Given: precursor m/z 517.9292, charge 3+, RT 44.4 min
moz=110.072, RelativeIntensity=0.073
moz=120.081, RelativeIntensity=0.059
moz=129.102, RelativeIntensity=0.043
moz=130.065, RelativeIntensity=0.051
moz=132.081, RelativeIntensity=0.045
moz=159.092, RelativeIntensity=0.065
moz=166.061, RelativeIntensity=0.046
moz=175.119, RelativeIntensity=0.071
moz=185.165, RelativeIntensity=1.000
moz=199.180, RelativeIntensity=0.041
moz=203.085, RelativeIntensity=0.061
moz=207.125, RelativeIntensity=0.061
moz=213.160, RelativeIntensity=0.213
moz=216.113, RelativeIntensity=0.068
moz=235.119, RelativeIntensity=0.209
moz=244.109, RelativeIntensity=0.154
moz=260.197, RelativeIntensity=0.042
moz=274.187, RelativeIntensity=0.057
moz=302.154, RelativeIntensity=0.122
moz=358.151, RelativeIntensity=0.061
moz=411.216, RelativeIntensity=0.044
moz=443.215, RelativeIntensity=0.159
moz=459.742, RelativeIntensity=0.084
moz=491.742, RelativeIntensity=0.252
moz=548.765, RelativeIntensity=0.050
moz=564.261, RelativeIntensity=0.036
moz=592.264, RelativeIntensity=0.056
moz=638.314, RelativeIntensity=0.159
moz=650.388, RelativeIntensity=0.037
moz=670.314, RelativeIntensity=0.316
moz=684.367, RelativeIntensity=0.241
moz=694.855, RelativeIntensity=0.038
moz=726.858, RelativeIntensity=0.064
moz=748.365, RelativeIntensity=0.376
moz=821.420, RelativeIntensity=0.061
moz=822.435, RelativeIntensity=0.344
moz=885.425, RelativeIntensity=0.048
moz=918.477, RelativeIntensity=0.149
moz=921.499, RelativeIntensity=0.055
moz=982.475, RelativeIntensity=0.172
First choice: VIGWNPHPEM[+15.9949]LSR
Estimated probability: 99%
Competing matches: none
Modifications: oxidation on M10; Formula: C69H106N20O19S; Theoretical neutral mass: 1550.7664 Da; Mass error: -0.4 ppm; Bond coverage: 7 of 12; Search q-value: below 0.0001; Protein: Iminosuccinate reductase (bhcD, A1B8Z0); Organism: Paracoccus denitrificans; Observed mass: 1550.766 Da; Order not fixed by the main ion series: G3-W4, P8-S12
Peaks accounted for:
moz=110.072, RelativeIntensity=0.073, label=imm H
moz=120.081, RelativeIntensity=0.059, label=unassigned
moz=129.102, RelativeIntensity=0.043, label=unassigned
moz=130.065, RelativeIntensity=0.051, label=unassigned
moz=132.081, RelativeIntensity=0.045, label=unassigned
moz=159.092, RelativeIntensity=0.065, label=imm W
moz=166.061, RelativeIntensity=0.046, label=unassigned
moz=175.119, RelativeIntensity=0.071, label=y_1
moz=185.165, RelativeIntensity=1.000, label=a_2
moz=199.180, RelativeIntensity=0.041, label=unassigned
moz=203.085, RelativeIntensity=0.061, label=unassigned
moz=207.125, RelativeIntensity=0.061, label=PH-CO internal
moz=213.160, RelativeIntensity=0.213, label=b_2
moz=216.113, RelativeIntensity=0.068, label=GW-CO internal
moz=235.119, RelativeIntensity=0.209, label=PH internal
moz=244.109, RelativeIntensity=0.154, label=GW internal
moz=260.197, RelativeIntensity=0.042, label=unassigned
moz=274.187, RelativeIntensity=0.057, label=unassigned
moz=302.154, RelativeIntensity=0.122, label=unassigned
moz=358.151, RelativeIntensity=0.061, label=GWN internal
moz=411.216, RelativeIntensity=0.044, label=y_7-CH4SO²⁺
moz=443.215, RelativeIntensity=0.159, label=y_7²⁺
moz=459.742, RelativeIntensity=0.084, label=y_8-CH4SO²⁺
moz=491.742, RelativeIntensity=0.252, label=y_8²⁺
moz=548.765, RelativeIntensity=0.050, label=y_9²⁺
moz=564.261, RelativeIntensity=0.036, label=unassigned
moz=592.264, RelativeIntensity=0.056, label=unassigned
moz=638.314, RelativeIntensity=0.159, label=y_11-CH4SO²⁺
moz=650.388, RelativeIntensity=0.037, label=unassigned
moz=670.314, RelativeIntensity=0.316, label=y_11²⁺
moz=684.367, RelativeIntensity=0.241, label=y_6-CH4SO
moz=694.855, RelativeIntensity=0.038, label=y_12-CH4SO²⁺
moz=726.858, RelativeIntensity=0.064, label=y_12²⁺
moz=748.365, RelativeIntensity=0.376, label=y_6
moz=821.420, RelativeIntensity=0.061, label=unassigned
moz=822.435, RelativeIntensity=0.344, label=unassigned
moz=885.425, RelativeIntensity=0.048, label=y_7
moz=918.477, RelativeIntensity=0.149, label=y_8-CH4SO
moz=921.499, RelativeIntensity=0.055, label=unassigned
moz=982.475, RelativeIntensity=0.172, label=y_8

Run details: Material from Paracoccus denitrificans SD1 was analysed. Sample conditions: material: cells. Protease for the digest: trypsin. The fragmentation method was HCD, and the measurements were made on Orbitrap Exploris 480.